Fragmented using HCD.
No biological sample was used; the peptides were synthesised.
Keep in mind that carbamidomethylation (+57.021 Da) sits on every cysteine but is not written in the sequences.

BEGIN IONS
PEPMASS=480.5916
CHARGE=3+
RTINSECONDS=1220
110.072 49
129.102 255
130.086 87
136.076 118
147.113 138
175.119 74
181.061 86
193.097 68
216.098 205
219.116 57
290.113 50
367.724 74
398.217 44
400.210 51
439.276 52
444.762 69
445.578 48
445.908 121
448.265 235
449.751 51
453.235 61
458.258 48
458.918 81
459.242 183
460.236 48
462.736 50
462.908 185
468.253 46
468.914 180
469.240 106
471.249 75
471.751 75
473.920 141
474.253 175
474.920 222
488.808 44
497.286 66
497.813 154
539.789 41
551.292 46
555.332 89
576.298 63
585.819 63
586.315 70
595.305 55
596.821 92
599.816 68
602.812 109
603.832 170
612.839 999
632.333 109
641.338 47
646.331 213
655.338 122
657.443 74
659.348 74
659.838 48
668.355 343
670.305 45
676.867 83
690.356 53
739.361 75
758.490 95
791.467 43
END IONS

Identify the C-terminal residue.
It is lysine (K).

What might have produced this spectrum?
SQDDVHTAARVLK (near certain)

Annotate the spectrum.
y1 (147.11) | y6 (657.44) | y7 (758.49) | y9(2+) (497.81) | y10(2+) (555.33) | y11(2+) (612.84) | y12(2+) (676.87) | b2 (216.10) | y1-18 (129.10) | y1-17 (130.09) | y8-18(2+) (439.28) | y9-18(2+) (488.81) | y11-18(2+) (603.83) | y12-17(2+) (668.36) | parent-17(3+) (474.92) | imm(H) (110.07)

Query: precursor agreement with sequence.
The m/z calculates to 480.5916, so the error is +0.1 ppm.

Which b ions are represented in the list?
b2.

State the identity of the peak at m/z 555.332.
m/z: 555.332 | Ion: y10(2+) | Description: the last 10 residues (DVHTAARVLK), charge 2+

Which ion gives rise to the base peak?
For m/z 612.839, the assignment is y11(2+): the last 11 residues (DDVHTAARVLK), charge 2+.